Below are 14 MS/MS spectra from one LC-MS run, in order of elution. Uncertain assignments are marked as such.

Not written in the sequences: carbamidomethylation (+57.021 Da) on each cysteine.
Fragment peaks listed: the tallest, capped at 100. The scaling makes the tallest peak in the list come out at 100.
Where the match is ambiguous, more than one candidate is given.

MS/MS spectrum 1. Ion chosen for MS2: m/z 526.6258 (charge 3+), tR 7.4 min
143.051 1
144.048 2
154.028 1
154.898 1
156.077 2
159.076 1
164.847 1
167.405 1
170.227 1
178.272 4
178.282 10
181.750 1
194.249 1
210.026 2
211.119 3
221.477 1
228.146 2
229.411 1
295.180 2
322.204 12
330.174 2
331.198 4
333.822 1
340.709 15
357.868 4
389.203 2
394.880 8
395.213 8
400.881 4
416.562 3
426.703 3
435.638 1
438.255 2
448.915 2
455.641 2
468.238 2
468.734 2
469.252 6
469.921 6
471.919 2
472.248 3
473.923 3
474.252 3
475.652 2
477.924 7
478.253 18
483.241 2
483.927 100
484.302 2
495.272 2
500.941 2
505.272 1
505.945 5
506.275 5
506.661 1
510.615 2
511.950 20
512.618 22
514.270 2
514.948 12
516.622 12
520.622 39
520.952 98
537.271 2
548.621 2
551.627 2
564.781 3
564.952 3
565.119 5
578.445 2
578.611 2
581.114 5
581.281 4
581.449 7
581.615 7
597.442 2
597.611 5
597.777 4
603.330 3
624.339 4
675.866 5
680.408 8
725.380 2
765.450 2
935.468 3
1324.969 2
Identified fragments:
  211.119 b2-NH3+
  228.146 b2+
  322.204 y5++
  331.198 y3+
  468.238 b8++
  520.622 precursor-H2O+++
  520.952 precursor-NH3+++
  624.339 b10++
  675.866 y11++
  935.468 b8+
Ranked matches:
#1 ARRSTSFERRPSK (0.80)

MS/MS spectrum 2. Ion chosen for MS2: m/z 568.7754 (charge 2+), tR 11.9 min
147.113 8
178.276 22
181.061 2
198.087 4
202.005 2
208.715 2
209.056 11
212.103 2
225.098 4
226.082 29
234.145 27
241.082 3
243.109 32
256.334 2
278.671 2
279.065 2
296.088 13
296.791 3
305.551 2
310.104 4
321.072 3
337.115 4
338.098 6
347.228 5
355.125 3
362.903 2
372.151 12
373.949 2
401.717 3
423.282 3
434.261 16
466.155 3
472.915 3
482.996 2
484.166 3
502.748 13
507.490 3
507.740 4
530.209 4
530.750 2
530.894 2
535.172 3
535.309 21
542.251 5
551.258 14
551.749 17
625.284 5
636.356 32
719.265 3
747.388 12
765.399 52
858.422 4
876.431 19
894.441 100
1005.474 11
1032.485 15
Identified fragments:
  147.113 y1+
  225.098 b2-H2O+
  226.082 b2-NH3+
  234.145 y2+
  243.109 b2+
  347.228 y3+
  355.125 b3-NH3+
  372.151 b3+
  434.261 y4+
  484.166 b4-NH3+
  502.748 y9-H2O++
  535.309 y5+
  636.356 y6+
  747.388 y7-H2O+
  765.399 y7+
  876.431 y8-H2O+
  894.441 y8+
  1005.474 y9-NH3+
Ranked matches:
#1 NQEETTSISK (0.99)
Theoretical neutral mass: 1135.5357 Da

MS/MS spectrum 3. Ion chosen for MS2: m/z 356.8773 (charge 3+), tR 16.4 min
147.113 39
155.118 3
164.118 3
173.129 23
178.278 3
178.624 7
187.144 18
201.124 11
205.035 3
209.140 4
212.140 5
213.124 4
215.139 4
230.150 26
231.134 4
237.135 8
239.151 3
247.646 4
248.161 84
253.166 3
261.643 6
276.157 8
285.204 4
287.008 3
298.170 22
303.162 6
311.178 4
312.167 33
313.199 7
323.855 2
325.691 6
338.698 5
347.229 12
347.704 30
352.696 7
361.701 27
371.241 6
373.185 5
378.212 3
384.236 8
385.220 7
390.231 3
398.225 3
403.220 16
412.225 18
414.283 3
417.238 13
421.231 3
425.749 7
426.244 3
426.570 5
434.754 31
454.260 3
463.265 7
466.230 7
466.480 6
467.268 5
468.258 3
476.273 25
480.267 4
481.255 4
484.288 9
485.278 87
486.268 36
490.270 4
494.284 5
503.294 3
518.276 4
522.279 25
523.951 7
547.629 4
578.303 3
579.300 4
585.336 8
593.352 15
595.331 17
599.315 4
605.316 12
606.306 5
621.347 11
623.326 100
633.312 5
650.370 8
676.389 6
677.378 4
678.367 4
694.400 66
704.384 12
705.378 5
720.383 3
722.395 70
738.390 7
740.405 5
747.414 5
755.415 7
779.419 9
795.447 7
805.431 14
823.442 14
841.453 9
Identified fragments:
  147.113 y1+
  173.129 a2+
  187.144 int. TI-CO
  201.124 b2+
  209.140 int. HV-CO
  215.139 int. TI
  230.150 y2-H2O+
  231.134 y2-NH3+
  237.135 int. HV
  248.161 y2+
  323.855 y8+++
  347.229 y3+
  352.696 b6-H2O++
  361.701 b6++
  371.241 int. TIR
  378.212 y6++
  385.220 int. IRD
  425.749 y7-H2O++
  426.244 y7-NH3++
  434.754 y7++
  476.273 y8-H2O++
  484.288 y4+
  485.278 y8++
  486.268 int. TIRD
  522.279 int. IRDH
  585.336 b5+
  599.315 y5+
  694.400 a6+
  704.384 b6-H2O+
  722.395 b6+
  738.390 y6-NH3+
  755.415 y6+
Ranked matches:
#1 VTIRDHVTK (0.99)
Theoretical neutral mass: 1067.6087 Da

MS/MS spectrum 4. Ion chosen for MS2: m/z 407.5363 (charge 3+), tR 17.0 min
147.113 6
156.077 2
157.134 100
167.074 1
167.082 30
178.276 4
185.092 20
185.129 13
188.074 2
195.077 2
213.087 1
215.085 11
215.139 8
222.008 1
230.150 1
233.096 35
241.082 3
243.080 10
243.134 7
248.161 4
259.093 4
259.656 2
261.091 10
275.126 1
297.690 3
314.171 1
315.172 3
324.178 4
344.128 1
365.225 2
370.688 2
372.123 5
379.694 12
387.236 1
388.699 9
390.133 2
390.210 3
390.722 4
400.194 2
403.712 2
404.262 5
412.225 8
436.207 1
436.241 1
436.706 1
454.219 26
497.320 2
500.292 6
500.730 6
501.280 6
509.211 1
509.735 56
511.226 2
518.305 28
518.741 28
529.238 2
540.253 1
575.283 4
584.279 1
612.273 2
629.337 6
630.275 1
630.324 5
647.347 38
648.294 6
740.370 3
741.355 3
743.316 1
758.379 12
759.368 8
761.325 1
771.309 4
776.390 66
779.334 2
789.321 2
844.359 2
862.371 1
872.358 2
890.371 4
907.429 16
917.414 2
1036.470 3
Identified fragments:
  147.113 y1+
  157.134 a2+
  185.129 b2+
  215.139 int. IE-CO
  230.150 y2-H2O+
  233.096 int. EM-CO
  241.082 int. EE-H2O
  243.080 int. EM-H2O
  243.134 int. IE
  248.161 y2+
  259.093 int. EE
  259.656 y4++
  261.091 int. EM
  314.171 b3+
  315.172 y5-H2O++
  324.178 y5++
  372.123 int. EME-H2O
  379.694 y6-H2O++
  387.236 y3-NH3+
  388.699 y6++
  390.133 int. EME
  400.194 int. ENR
  404.262 y3+
  454.219 y7++
  500.292 y4-H2O+
  501.280 y4-NH3+
  509.735 y8-H2O++
  518.305 y4+
  518.741 y8++
  529.238 b9-NH3++
  575.283 y9++
  629.337 y5-H2O+
  630.324 y5-NH3+
  647.347 y5+
  758.379 y6-H2O+
  759.368 y6-NH3+
  776.390 y6+
  907.429 y7+
  1036.470 y8+
Ranked matches:
#1 AIEMEENRTK (0.99)
Theoretical neutral mass: 1219.5867 Da

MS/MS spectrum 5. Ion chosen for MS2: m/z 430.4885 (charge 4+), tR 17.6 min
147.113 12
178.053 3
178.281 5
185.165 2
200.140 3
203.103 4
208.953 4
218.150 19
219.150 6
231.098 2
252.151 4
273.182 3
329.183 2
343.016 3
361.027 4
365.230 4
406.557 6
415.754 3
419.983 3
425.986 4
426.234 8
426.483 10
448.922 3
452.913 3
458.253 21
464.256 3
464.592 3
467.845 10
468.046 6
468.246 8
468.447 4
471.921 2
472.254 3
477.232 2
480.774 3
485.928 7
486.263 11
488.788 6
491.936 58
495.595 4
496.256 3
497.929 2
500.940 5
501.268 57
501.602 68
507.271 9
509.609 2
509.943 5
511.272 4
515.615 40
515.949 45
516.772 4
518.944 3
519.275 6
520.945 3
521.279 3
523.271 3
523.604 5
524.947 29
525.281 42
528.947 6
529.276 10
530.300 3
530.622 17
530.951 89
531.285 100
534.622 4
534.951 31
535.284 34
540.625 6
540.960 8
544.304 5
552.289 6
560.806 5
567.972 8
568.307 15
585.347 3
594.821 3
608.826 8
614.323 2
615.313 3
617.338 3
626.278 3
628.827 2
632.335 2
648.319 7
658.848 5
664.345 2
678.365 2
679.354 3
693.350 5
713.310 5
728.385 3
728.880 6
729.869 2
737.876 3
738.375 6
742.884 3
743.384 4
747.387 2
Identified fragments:
  147.113 y1+
  200.140 y2-H2O+
  218.150 y2+
  219.150 a2+
  252.151 y4++
  329.183 y3-H2O+
  365.230 b6++
  425.986 precursor-H2O++++
  426.234 precursor-NH3++++
  426.483 precursor-NH3++++ isotope
  458.253 b11+++
  486.263 y4-NH3+
  501.268 b12+++
  501.602 b12+++ isotope
  524.947 b13+++
  525.281 b13+++ isotope
  540.625 y13+++
  540.960 y13+++ isotope
  544.304 b9++
  608.826 b10++
  614.323 y5-H2O+
  615.313 y5-NH3+
  632.335 y5+
  658.848 y11++
  678.365 b11-NH3++
  728.385 y12-NH3++
  742.884 b12-NH3++
  743.384 b12-NH3++ isotope
Ranked matches:
#1 VFRAVRETQEREAK (0.99)
Theoretical neutral mass: 1717.9224 Da

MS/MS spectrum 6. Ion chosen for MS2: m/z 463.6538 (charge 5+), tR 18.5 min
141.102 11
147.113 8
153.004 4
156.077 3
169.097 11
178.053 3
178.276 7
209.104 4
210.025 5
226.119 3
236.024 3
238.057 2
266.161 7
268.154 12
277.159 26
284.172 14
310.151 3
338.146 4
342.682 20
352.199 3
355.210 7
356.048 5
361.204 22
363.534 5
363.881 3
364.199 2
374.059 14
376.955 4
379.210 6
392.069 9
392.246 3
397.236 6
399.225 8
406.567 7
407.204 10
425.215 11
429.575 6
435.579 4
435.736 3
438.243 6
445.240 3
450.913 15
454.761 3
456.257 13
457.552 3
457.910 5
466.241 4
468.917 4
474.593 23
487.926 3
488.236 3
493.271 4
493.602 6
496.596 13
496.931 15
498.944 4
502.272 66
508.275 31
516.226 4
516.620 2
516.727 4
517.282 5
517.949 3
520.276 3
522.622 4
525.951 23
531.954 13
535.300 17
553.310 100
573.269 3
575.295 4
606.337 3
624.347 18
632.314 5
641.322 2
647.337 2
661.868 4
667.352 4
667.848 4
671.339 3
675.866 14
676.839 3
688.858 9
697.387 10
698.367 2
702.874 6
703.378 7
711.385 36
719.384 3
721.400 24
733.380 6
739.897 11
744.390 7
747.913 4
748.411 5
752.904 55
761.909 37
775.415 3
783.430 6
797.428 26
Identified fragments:
  141.102 int. AP-CO
  147.113 y1+
  169.097 int. AP
  209.104 int. AH
  226.119 int. GAP
  266.161 y2-H2O+
  268.154 y5-H2O++
  277.159 y5++
  284.172 y2+
  310.151 int. TAH
  352.199 y7-H2O++
  355.210 y3+
  361.204 y7++
  407.204 int. PTAH
  438.243 y4-H2O+
  450.913 b14+++
  456.257 y4+
  474.593 b15+++
  508.275 b16+++
  531.954 b17+++
  535.300 y5-H2O+
  553.310 y5+
  575.295 int. PAPTAH
  606.337 y6-H2O+
  624.347 y6+
  667.352 b14-NH3++
  667.848 b14-NH3++ isotope
  671.339 b7+
  675.866 b14++
  702.874 b15-NH3++
  703.378 b15-NH3++ isotope
  711.385 b15++
  721.400 y7+
  752.904 b16-H2O++
  761.909 b16++
  775.415 y8-NH3+
  797.428 b17++
Ranked matches:
#1 KLEGGGERRGAPAAATAPAPTAHK (0.90)
Theoretical neutral mass: 2313.2302 Da

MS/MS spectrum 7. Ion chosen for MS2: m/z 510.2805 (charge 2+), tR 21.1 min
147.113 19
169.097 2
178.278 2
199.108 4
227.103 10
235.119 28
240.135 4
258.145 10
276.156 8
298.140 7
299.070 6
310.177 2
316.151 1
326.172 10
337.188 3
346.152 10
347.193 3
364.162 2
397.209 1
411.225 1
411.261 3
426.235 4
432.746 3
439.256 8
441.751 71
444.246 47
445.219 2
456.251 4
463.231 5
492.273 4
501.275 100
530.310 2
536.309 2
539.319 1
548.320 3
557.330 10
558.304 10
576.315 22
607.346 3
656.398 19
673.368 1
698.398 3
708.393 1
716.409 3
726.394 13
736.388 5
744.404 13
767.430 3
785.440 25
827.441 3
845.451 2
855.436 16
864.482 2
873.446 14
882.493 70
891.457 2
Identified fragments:
  147.113 y1+
  169.097 int. PA
  199.108 int. PE-CO
  227.103 int. PE
  235.119 b2+
  258.145 y2-H2O+
  276.156 y2+
  298.140 int. PAE
  326.172 int. PEV
  337.188 b6++
  346.152 b3-H2O+
  347.193 y3+
  364.162 b3+
  411.225 int. LPAE
  426.235 y4-H2O+
  432.746 y8-H2O++
  439.256 int. PEVL
  441.751 y8++
  444.246 y4+
  445.219 b4-H2O+
  463.231 b4+
  501.275 precursor-H2O++
  536.309 int. PEVLP
  539.319 y5-H2O+
  548.320 a5+
  557.330 y5+
  558.304 b5-H2O+
  576.315 b5+
  607.346 int. PEVLPA
  656.398 y6+
  673.368 b6+
  716.409 a7+
  726.394 b7-H2O+
  744.404 b7+
  767.430 y7-H2O+
  785.440 y7+
  845.451 a8+
  855.436 b8-H2O+
  864.482 y8-H2O+
  873.446 b8+
  882.493 y8+
Ranked matches:
#1 HPEVLPAEK (0.99)
Theoretical neutral mass: 1018.5447 Da

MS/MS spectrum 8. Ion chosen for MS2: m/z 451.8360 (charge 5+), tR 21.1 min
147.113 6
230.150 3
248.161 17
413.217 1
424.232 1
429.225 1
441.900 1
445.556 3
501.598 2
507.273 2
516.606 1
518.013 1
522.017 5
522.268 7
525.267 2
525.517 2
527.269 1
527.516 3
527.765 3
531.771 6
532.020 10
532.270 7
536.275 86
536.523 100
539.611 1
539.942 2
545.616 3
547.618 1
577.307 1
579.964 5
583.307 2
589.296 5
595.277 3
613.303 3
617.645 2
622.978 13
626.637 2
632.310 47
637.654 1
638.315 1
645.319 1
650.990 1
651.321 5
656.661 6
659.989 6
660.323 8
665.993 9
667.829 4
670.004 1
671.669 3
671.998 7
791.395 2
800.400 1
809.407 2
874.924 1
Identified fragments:
  147.113 y1+
  230.150 y2-H2O+
  248.161 y2+
  522.268 y9-H2O++
  583.307 b16+++
  589.296 b11-NH3++
  595.277 y5+
  670.004 b18+++
  791.395 y7+
Ranked matches:
#1 IGGTRMPTRSHRNPVSMETK (0.90)
Theoretical neutral mass: 2254.1423 Da

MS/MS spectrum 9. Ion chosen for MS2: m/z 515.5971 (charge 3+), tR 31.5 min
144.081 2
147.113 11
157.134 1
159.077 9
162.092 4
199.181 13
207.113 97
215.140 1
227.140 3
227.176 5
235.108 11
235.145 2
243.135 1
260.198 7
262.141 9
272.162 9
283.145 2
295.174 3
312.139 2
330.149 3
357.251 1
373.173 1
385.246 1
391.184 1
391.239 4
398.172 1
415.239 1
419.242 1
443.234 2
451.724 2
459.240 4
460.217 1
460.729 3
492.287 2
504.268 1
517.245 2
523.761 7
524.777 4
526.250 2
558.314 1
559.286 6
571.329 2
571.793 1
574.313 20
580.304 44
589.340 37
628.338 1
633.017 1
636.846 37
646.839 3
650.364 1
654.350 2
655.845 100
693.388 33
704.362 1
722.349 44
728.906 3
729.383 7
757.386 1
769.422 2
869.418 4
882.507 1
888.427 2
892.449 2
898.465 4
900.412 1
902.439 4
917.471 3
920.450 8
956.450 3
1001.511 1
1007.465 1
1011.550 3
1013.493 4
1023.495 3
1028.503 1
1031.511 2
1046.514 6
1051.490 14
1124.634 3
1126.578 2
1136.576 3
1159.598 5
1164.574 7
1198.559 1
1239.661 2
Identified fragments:
  147.113 y1+
  207.113 a2+
  235.108 b2+
  260.198 y2+
  295.174 y5++
  312.139 int. PTM-H2O
  330.149 int. PTM
  391.239 y3+
  398.172 b3+
  419.242 int. YVR
  443.234 int. PTMI
  460.217 int. RSTD
  492.287 y4+
  524.777 y9++
  571.329 y5-H2O+
  574.313 y10++
  589.340 y5+
  646.839 y11-H2O++
  655.845 y11++
  704.362 y6+
  729.383 y12++
  892.449 y8+
  956.450 b8+
Ranked matches:
#1 SFYVRSTDPTMIK (0.99)
Theoretical neutral mass: 1543.7705 Da
Probable co-eluting peptide: SALIIEQRELEDK/3 at m/z 515.28, with b2+ 159.077, y2+ 262.141, b3+ 272.162, b4+ 385.246, y3+ 391.184, y4+ 504.268, y7+ 917.471, y8+ 1046.514, y9+ 1159.598

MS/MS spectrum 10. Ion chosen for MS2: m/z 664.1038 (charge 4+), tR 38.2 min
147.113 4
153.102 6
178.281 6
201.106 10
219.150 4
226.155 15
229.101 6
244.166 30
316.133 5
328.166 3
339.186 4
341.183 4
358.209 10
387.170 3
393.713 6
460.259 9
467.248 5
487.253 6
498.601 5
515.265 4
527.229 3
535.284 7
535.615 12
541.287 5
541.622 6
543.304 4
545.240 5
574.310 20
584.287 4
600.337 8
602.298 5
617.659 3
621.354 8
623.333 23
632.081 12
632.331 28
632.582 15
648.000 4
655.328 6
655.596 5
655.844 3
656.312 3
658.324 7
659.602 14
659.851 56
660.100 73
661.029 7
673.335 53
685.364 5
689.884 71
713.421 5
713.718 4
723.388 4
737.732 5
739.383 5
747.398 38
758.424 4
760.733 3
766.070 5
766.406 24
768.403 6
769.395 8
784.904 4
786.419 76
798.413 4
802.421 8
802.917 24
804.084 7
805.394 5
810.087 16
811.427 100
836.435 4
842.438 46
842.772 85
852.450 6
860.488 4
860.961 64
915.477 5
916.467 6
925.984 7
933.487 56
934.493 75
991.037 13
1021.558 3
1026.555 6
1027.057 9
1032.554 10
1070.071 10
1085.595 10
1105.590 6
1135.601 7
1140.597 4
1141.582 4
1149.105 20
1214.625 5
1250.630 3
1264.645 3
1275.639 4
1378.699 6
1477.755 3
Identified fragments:
  147.113 y1+
  201.106 int. PM-CO
  226.155 b2+
  229.101 int. PM
  244.166 y2+
  316.133 int. PMS
  328.166 b7-H2O++
  339.186 b3-H2O+
  341.183 y3-NH3+
  358.209 y3+
  387.170 int. PMSA
  393.713 b8++
  460.259 y11+++
  467.248 b9++
  487.253 y4+
  498.601 y12+++
  515.265 b5+
  541.287 y13+++
  541.622 y13+++ isotope
  543.304 y9++
  545.240 int. PMSASA
  574.310 y14+++
  584.287 b6-H2O+
  600.337 y5+
  602.298 b6+
  621.354 y10++
  623.333 y15+++
  632.081 y22++++
  632.331 y22++++ isotope
  632.582 y22++++ 2nd isotope
  655.328 b7-H2O+
  656.312 b7-NH3+
  659.602 precursor-H2O++++
  659.851 precursor-NH3++++
  660.100 precursor-NH3++++ isotope
  661.029 y16+++
  673.335 b7+
  685.364 b18+++
  689.884 y11++
  713.421 y6+
  713.718 y18+++
  747.398 y12++
  758.424 a8+
  766.070 b20+++
  766.406 y20+++
  768.403 b8-H2O+
  769.395 b8-NH3+
  784.904 b14++
  786.419 b8+
  802.421 y13-H2O++
  802.917 y13-NH3++
  804.084 b21+++
  810.087 y21+++
  811.427 y13++
  836.435 b22+++
  842.438 y22+++
  842.772 y22+++ isotope
  852.450 y14-NH3++
  860.488 y7+
  860.961 y14++
  915.477 b9-H2O+
  916.467 b9-NH3+
  925.984 y15-NH3++
  933.487 b9+
  934.493 y15++
  991.037 y16++
  1026.555 y17++
  1027.057 y17++ isotope
  1032.554 b10+
  1070.071 y18++
  1085.595 y9+
  1105.590 y19++
  1140.597 y20-NH3++
  1149.105 y20++
  1214.625 y21++
  1275.639 b12+
Ranked matches:
#1 KPMSASALFVQDHRPQFLIENPK (0.99)
Theoretical neutral mass: 2652.3846 Da

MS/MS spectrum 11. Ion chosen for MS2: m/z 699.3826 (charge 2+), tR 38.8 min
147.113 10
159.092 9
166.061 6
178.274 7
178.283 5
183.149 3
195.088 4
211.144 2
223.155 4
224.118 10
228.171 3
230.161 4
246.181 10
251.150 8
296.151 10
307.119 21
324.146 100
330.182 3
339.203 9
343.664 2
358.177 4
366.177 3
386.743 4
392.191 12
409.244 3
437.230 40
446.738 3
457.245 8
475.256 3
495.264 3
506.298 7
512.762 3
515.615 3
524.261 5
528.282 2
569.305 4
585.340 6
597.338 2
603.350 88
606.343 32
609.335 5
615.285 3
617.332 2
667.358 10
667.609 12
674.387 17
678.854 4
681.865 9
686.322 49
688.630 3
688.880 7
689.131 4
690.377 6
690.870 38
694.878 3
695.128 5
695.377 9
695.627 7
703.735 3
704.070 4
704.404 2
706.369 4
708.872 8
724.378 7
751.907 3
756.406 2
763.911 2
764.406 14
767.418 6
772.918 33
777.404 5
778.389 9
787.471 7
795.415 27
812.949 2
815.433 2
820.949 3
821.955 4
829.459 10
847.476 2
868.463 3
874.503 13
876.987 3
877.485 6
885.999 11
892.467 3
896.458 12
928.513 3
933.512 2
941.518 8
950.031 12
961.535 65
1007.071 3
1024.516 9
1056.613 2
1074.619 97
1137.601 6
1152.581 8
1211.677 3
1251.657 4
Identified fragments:
  147.113 y1+
  159.092 W immonium
  223.155 int. HL-CO
  228.171 y2-H2O+
  246.181 y2+
  251.150 int. HL
  296.151 a2+
  324.146 b2+
  358.177 int. PPY
  409.244 y3+
  437.230 b3+
  446.738 b8++
  457.245 int. PPYV
  495.264 b9++
  506.298 y4+
  524.261 b4+
  597.338 y11-H2O++
  603.350 y5+
  606.343 y11++
  674.387 y6+
  690.377 precursor-H2O++
  690.870 precursor-NH3++
  706.369 b6-H2O+
  724.378 b6+
  767.418 a7+
  777.404 b7-H2O+
  787.471 y7+
  795.415 b7+
  874.503 y8+
  892.467 b8+
  961.535 y9+
  1056.613 y10-H2O+
  1074.619 y10+
  1152.581 b10+
  1211.677 y11+
  1251.657 b11+
Ranked matches:
#1 WHLSSLAPPYVK (0.99)
Theoretical neutral mass: 1396.7503 Da

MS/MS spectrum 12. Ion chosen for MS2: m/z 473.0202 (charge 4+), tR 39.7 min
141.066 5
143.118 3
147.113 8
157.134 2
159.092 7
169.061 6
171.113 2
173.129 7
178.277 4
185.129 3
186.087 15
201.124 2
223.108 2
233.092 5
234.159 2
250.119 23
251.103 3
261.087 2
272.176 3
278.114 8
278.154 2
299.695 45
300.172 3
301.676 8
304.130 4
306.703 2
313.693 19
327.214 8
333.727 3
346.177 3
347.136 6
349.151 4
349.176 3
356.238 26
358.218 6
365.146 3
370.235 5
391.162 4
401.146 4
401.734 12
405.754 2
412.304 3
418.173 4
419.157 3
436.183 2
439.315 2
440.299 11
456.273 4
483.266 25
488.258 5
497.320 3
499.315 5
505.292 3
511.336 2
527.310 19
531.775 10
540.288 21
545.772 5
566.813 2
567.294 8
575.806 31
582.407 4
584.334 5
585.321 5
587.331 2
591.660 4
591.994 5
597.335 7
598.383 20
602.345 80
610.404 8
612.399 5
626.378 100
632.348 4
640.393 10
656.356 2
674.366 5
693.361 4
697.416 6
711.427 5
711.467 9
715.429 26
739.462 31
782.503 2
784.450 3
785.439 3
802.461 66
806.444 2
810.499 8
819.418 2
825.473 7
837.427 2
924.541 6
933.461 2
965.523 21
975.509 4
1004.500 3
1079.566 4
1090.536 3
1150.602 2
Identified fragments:
  143.118 a2+
  147.113 y1+
  157.134 int. IA-CO
  159.092 W immonium
  171.113 b2+
  173.129 int. SL-CO
  185.129 int. IA
  186.087 int. AN
  201.124 int. SL
  223.108 int. YS-CO
  233.092 int. YS-H2O
  250.119 int. NY-CO
  251.103 int. YS
  272.176 int. LW-CO
  278.114 int. NY
  278.154 y2+
  300.172 int. LW
  301.676 y5++
  313.693 b5++
  327.214 b3+
  347.136 int. NYS-H2O
  349.151 int. ANY
  358.218 y6++
  365.146 int. NYS
  370.235 b6++
  401.734 y7++
  405.754 b7++
  412.304 a4+
  436.183 int. ANYS
  440.299 b4+
  456.273 int. RLW
  483.266 y8++
  505.292 y4+
  527.310 int. ARLW
  531.775 y9-NH3++
  540.288 y9++
  567.294 y10-NH3++
  575.806 y10++
  585.321 y5-NH3+
  597.335 y15+++
  598.383 a5+
  602.345 y5+
  626.378 b5+
  632.348 y11++
  711.467 a6+
  715.429 y6+
  739.462 b6+
  782.503 a7+
  784.450 y7-H2O+
  785.439 y7-NH3+
  802.461 y7+
  810.499 b7+
  924.541 b8+
  965.523 y8+
  1079.566 y9+
  1150.602 y10+
Ranked matches:
#1 VARLWIANYSLPRAMK (0.99)
Theoretical neutral mass: 1888.0505 Da

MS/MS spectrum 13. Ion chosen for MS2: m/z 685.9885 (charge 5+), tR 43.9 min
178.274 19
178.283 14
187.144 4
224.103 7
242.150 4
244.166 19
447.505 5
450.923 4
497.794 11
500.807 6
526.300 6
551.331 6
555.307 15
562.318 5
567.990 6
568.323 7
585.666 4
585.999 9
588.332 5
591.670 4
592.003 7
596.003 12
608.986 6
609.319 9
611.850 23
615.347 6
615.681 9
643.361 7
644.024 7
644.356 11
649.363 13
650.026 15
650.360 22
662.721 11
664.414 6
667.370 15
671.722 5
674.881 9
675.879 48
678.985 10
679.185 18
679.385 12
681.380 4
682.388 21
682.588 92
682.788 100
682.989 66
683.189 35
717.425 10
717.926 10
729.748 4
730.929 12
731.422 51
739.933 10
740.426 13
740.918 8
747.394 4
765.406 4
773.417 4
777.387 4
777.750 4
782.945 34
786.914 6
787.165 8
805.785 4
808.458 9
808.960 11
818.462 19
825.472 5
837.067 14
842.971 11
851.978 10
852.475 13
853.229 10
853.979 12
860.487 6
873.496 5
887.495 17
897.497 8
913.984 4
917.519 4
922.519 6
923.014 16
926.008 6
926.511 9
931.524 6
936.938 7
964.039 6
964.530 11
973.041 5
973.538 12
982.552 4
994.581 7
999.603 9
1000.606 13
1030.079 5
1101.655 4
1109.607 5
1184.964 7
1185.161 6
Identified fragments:
  242.150 int. LQ
  244.166 y2+
  450.923 y13+++
  497.794 y10++
  526.300 y5+
  555.307 y11++
  611.850 y12++
  650.026 y20+++
  650.360 y20+++ isotope
  667.370 y13-NH3++
  674.881 b12-NH3++
  675.879 y13++
  682.388 precursor-H2O^5
  682.588 precursor-NH3^5
  682.788 precursor-NH3^5 isotope
  682.989 precursor-NH3^5 2nd isotope
  683.189 precursor-NH3^5 3rd isotope
  730.929 b13-H2O++
  731.422 b13-NH3++
  739.933 b13++
  782.945 y15++
  808.458 b15-NH3++
  808.960 b15-NH3++ isotope
  818.462 y16++
  851.978 b16-NH3++
  852.475 b16-NH3++ isotope
  853.979 y17++
  860.487 b16++
  887.495 b17-NH3++
  897.497 y18++
  922.519 b8-H2O+
  923.014 b18-NH3++
  926.008 y19++
  926.511 y19++ isotope
  931.524 b18++
  973.041 b19-H2O++
  973.538 b19-NH3++
  994.581 y10+
  1030.079 b20-NH3++
  1109.607 y11+
Ranked matches:
#1 QPLRLQFGRAPTLPGSAATLQLDGLARAPGQPK (0.90)
Theoretical neutral mass: 3424.9055 Da

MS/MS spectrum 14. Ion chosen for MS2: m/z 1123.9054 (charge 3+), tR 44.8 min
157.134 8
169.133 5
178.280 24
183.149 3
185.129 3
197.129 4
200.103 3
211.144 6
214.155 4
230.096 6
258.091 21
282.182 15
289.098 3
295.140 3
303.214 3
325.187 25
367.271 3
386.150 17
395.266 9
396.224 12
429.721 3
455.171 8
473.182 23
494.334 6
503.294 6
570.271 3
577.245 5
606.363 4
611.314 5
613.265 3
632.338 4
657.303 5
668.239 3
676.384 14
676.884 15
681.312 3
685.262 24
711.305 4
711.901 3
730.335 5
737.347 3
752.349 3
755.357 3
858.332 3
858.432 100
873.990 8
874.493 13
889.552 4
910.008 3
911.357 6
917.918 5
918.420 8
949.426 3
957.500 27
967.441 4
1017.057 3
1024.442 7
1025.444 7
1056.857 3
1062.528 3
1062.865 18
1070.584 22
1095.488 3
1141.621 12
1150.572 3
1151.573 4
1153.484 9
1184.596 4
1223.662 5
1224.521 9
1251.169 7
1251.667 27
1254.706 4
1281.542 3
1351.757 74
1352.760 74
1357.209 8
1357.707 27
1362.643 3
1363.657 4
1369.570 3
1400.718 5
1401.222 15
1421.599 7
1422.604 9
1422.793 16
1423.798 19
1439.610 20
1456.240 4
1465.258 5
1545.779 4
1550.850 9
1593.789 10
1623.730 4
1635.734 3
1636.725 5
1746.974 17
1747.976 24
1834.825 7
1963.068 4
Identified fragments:
  157.134 a2+
  185.129 b2+
  282.182 b3+
  303.214 y2+
  325.187 int. PVQ
  386.150 int. PCQ
  395.266 int. PLAL
  396.224 int. APVQ
  429.721 y7++
  473.182 int. PCQS
  494.334 int. PLALV
  503.294 y4+
  570.271 b5+
  606.363 int. PVQAPL
  632.338 y5+
  657.303 b6+
  676.384 y12++
  676.884 y12++ isotope
  681.312 int. PDPELE
  685.262 int. PCQSPD
  711.901 y13++
  858.432 y7+
  873.990 y16++
  874.493 y16++ isotope
  957.500 y8+
  1017.057 y20++
  1062.528 y30+++
  1070.584 y9+
  1095.488 b10+
  1141.621 y10+
  1251.169 y24++
  1254.706 y11+
  1351.757 y12+
  1352.760 y12+ isotope
  1357.209 y26++
  1400.718 y27++
  1401.222 y27++ isotope
  1422.793 y13+
  1423.798 y13+ isotope
  1456.240 y28-NH3++
  1550.850 y14+
  1623.730 b16+
  1746.974 y16+
  1747.976 y16+ isotope
Ranked matches:
#1 ALPCQSPDPELEAGSAPVQAPLALVPEEAERK (0.99)
Theoretical neutral mass: 3368.6922 Da

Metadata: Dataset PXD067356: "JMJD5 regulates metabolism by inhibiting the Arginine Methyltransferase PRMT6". Organisms in this study: Homo sapiens and Mus musculus. The proteins underwent trypsin digestion. MS instrument: Orbitrap Fusion Lumos | fragmentation: HCD.